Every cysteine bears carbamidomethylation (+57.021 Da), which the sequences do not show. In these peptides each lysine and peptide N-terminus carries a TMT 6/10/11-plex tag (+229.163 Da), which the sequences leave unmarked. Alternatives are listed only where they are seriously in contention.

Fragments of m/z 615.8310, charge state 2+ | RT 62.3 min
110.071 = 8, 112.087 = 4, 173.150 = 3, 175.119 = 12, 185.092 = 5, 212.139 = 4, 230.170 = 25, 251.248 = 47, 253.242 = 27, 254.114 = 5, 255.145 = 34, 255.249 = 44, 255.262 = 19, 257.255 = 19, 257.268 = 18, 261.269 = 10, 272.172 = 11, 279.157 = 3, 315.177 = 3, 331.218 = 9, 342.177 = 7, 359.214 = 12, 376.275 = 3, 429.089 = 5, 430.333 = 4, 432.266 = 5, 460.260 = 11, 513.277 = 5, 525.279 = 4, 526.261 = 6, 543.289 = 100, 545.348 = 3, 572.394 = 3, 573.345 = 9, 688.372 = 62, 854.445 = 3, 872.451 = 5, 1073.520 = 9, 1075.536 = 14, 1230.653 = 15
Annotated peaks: 175.119 y1, 272.172 y2, 543.289 y5, 359.214 b1, 460.260 b2, 573.345 b3, 688.372 b4, 872.451 b6, 255.145 y2-NH3, 342.177 y3-NH3, 525.279 y5-H2O, 526.261 y5-NH3, 854.445 b6-H2O, 331.218 a1, 432.266 a2, 545.348 a3, 1230.653 parent, 185.092 int(PS), 112.087 R-NH3 immonium, 230.170 cleaved tag
Putative IDs:
1. ETLDPSSPR (prob. 99%)
Molecular formula: C49[13C]4H88N13[15N]O19; Monoisotopic mass: 1229.6455 Da; Mass error: +1.6 ppm; Backbone bonds with an ion: 7 of 8; Measured neutral mass: 1229.647 Da

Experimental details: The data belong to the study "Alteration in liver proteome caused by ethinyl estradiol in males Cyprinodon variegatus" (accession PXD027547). The sample was taken from Cyprinodon variegatus. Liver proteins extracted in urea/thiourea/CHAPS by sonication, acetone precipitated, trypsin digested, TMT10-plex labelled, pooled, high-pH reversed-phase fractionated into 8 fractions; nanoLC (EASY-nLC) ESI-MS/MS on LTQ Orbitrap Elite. The sample: run type: fraction series; material: liver; sex: male; TMT mix: 5 ethinyl estradiol 100 ng/L pools and 5 solvent control (DMSO) pools; time: 7 days exposure. Proteins were digested with trypsin. Spectra were acquired on LTQ Orbitrap Elite.